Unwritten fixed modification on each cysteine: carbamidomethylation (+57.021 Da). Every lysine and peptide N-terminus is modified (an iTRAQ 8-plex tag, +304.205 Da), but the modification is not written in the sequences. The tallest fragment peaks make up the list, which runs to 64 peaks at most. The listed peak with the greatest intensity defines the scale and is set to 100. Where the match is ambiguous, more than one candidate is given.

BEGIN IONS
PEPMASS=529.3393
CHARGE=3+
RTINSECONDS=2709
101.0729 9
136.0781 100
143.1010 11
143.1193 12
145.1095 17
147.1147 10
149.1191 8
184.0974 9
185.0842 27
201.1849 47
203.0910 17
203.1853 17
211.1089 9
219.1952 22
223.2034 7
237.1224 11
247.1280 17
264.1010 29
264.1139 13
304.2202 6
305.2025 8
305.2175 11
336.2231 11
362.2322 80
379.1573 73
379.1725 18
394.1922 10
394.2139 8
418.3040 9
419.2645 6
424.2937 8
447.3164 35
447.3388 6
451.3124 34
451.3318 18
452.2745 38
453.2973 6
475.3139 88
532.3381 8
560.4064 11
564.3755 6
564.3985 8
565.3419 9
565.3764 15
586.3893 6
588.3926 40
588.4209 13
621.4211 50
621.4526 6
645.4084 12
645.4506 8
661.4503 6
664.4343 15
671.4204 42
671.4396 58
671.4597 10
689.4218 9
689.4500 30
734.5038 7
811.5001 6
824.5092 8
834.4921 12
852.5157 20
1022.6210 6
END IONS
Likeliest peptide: GLLTYLGLK
Reliability: 0.99
Calculated mass: 1585.0064 Da | Mass error: -6.5 ppm | Backbone bonds with an ion: 8 of 8 | Precursor neutral mass: 1584.996 Da | Residues whose order the peaks leave open: none
Matched peaks: {"Imm-Y": 136.0781, "b1": 362.2322, "a2": 447.3164, "y1": 451.3124, "b2": 475.3139, "a3": 560.4064, "y2": 564.3985, "b3": 588.3926, "y3": 621.4211, "a4": 661.4503, "b4-H2O": 671.4396, "b4": 689.4500, "y4": 734.5038, "a5": 824.5092, "b5-H2O": 834.4921, "b5": 852.5157, "b7": 1022.6210}

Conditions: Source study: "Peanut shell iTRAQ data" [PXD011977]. The sample is from Arachis hypogaea. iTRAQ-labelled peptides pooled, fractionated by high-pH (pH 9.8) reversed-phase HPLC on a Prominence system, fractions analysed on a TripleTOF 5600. Experimental condition: run type: fraction series; material: shell; extract: high-pH reversed-phase peptide fraction; itraq channels: mixed treatment conditions. Cleavage enzyme: trypsin. Mass spectrometer used: TripleTOF 5600.